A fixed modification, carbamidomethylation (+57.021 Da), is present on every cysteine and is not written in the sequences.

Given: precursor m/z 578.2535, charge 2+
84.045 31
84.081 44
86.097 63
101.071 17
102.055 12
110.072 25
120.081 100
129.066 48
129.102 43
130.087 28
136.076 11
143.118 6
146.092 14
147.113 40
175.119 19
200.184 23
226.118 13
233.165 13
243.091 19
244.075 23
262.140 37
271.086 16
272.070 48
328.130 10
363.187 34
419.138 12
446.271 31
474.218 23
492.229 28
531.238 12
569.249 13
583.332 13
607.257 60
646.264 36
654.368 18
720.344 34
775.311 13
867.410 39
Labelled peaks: 84.045 = imm Q-17, 84.081 = imm K-17, 86.097 = imm L/I, 101.071 = a1, 120.081 = imm F, 129.102 = y1-18, 130.087 = y1-17, 147.113 = y1, 262.140 = y2, 271.086 = b2-18, 272.070 = b2-17, 363.187 = y3, 419.138 = b3-17, 474.218 = y4-18, 492.229 = y4, 531.238 = b4-18, 569.249 = precursor-18(2+), 607.257 = y5, 646.264 = b5-18, 720.344 = y6, 775.311 = b6-18, 867.410 = y7
First choice: QCFLDQ[Deamidated]TDK (prob. 99%)
Formula: C48H74N12O19S
Precursor mass error: +0.9 ppm
Explained intensity: 72%
Cleavages seen: 7 of 8
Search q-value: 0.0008
Taxon: Rattus norvegicus
Neutral mass: 1154.492 Da

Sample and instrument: The sample originates from Rattus norvegicus. The study defines the protein composition of scent marks deposited by female rats and compares it with voided urine and clitoral gland extracts to identify the tissue origin of scent proteins. Samples come from Brown Norway and Wistar Han laboratory females and from wild-caught females, and were analysed by label-free quantitative proteomics. The sample: method: nanoLC-MS/MS, data-dependent acquisition, label-free. Digestion of the proteins employed trypsin.